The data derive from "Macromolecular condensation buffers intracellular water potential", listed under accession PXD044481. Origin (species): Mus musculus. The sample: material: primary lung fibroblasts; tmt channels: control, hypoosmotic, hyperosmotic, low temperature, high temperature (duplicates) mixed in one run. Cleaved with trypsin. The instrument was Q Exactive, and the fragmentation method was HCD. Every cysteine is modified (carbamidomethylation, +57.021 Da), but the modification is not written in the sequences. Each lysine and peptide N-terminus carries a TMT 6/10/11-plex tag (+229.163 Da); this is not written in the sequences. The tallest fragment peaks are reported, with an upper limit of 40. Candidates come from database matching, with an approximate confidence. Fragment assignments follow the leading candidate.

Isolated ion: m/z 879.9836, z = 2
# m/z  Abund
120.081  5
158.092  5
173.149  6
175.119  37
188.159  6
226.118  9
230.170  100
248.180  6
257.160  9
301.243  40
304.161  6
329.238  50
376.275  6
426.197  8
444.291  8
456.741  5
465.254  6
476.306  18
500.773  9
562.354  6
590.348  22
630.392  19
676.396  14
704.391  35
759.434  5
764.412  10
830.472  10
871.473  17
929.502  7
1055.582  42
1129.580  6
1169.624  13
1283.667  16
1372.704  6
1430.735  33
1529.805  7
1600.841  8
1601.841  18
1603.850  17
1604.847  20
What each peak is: y1 +R 175.119; y4 +GIV 444.291; y6 +SV 630.392; y7 +E 759.434; y8 +A 830.472; y10 +PQ 1055.582; y11 +N 1169.624; y12 +N 1283.667; y13 +F 1430.735; b1 +V 329.238; b2 +F 476.306; b3 +N 590.348; b4 +N 704.391; b6 +PQ 929.502; b8 +AE 1129.580; b11 +SVG 1372.704; y1-NH3 158.092; y2-NH3 257.160; a1 301.243; a3 562.354; a4 676.396; prec-NH3²⁺ 871.473; PQ internal 226.118; PQAE internal 426.197; F immonium 120.081; whole tag 230.170
Candidate: VFNNPQAESVGIVR (confidence 99%)
Molecular formula: C75[13C]4H128N21[15N]O23
Monoisotopic mass: 1757.9627 Da
Precursor mass error: -5.7 ppm
Neutral mass: 1757.953 Da
Residues the ladder does not order: P5-Q6, S9-V10, I12-V13